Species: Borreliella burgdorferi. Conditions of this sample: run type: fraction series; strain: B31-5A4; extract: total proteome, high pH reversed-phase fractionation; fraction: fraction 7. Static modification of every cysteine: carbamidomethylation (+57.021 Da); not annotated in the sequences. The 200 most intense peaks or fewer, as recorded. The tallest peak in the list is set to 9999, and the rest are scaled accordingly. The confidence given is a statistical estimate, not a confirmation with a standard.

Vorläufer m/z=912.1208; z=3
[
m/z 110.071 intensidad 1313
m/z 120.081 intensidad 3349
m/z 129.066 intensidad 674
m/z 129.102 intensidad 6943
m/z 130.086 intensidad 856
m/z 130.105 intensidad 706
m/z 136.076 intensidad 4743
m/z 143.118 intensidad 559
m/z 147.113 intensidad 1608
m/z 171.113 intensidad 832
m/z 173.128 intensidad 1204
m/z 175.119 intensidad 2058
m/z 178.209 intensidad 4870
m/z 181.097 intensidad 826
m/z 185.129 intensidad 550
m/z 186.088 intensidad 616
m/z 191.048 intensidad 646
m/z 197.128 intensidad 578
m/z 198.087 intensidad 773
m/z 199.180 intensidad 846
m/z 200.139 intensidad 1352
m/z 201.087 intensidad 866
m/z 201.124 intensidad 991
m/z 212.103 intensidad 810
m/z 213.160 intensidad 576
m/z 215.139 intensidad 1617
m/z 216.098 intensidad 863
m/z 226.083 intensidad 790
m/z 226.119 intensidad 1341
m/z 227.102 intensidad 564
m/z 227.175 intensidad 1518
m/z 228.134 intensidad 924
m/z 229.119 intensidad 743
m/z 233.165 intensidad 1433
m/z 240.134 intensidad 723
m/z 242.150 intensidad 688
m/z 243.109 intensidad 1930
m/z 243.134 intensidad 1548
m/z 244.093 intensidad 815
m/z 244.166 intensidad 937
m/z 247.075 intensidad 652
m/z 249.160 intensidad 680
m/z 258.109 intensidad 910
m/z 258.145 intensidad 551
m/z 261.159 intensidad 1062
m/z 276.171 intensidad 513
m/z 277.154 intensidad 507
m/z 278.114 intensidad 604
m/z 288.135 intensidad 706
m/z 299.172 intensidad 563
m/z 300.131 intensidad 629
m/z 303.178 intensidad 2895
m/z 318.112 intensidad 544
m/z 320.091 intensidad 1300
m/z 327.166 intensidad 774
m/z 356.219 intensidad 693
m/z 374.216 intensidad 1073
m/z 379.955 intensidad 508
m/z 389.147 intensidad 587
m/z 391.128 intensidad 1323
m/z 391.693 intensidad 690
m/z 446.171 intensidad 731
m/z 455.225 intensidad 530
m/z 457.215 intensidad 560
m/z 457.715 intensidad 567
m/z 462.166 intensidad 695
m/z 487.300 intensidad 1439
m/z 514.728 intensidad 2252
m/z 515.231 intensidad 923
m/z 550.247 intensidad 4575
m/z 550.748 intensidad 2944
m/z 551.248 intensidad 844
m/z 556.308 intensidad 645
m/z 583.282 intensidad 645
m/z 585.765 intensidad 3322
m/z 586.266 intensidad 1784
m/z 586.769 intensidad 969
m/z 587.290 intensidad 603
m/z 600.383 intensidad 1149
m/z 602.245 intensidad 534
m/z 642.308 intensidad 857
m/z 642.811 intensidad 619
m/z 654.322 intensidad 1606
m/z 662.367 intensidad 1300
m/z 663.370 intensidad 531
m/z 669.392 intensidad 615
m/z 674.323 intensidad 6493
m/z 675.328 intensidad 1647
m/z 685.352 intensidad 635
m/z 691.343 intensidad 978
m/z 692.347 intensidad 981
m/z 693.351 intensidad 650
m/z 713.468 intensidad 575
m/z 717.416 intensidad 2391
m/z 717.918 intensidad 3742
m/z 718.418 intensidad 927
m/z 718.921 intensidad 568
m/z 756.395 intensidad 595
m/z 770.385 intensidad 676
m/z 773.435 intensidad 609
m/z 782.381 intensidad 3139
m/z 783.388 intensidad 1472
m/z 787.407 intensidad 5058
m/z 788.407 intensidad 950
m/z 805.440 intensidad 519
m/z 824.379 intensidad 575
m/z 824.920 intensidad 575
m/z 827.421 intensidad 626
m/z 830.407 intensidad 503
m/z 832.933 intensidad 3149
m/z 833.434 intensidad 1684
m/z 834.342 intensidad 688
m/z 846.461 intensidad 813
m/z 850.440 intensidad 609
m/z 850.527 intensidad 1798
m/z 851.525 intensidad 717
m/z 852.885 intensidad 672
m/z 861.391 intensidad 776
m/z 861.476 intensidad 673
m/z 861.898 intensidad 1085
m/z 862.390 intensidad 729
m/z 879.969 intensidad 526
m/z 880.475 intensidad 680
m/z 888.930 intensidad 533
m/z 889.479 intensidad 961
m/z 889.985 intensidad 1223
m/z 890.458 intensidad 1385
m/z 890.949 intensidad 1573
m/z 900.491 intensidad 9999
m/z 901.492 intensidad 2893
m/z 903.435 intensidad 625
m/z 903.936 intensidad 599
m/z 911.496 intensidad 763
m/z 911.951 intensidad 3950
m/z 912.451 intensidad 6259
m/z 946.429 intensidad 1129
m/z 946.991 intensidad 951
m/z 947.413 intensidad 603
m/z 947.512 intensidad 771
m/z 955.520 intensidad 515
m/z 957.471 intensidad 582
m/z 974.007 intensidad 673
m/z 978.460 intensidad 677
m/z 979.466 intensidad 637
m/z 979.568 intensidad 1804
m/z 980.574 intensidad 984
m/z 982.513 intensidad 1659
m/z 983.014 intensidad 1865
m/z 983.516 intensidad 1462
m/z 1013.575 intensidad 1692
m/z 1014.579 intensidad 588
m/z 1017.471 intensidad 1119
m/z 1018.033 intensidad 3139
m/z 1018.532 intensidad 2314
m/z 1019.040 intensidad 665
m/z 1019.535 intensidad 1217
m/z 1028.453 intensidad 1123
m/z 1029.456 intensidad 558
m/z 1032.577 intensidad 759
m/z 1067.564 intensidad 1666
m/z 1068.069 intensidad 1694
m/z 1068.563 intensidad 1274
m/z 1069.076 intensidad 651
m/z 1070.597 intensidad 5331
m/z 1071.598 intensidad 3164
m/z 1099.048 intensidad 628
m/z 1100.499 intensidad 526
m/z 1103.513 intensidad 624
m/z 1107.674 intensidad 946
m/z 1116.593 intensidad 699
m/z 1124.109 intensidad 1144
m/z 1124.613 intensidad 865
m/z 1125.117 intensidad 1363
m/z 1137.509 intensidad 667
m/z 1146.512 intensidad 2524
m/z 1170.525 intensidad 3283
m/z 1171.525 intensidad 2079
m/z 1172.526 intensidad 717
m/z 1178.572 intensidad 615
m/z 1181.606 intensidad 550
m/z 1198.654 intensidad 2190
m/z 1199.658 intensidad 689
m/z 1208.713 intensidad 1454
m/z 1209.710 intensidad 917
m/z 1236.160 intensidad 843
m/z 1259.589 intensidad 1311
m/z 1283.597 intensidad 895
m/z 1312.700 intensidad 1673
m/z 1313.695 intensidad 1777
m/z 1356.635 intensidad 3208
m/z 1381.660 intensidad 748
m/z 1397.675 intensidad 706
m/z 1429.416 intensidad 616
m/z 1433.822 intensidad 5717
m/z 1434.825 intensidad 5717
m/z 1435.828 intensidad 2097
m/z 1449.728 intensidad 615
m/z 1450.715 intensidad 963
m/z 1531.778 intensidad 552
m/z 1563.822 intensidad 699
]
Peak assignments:
175.119 y1
587.290 y6
674.323 y7
787.407 y8
900.491 y9
1013.575 y10
1070.597 y11
1198.654 y12
1312.700 y13
946.429 b8
1146.512 b10
1259.589 b11
861.391 b15(2+)
770.385 y8-NH3
850.440 y16-H2O(2+)
852.885 b15-NH3(2+)
212.103 GGP internal
299.172 QGI internal
300.131 NQG internal
136.076 immonium Y
675.328 y7 isotope
788.407 y8 isotope
861.898 b15(2+) isotope
862.390 b15(2+) 2nd isotope
901.492 y9 isotope
1014.579 y10 isotope
1071.598 y11 isotope
1199.658 y12 isotope
1313.695 y13 isotope
Rank 1: (ac)-M(ox)EAAEKN(deam)IAELYNQGILISNSGGPR, probability 99%
Measured neutral mass: 2733.341 Da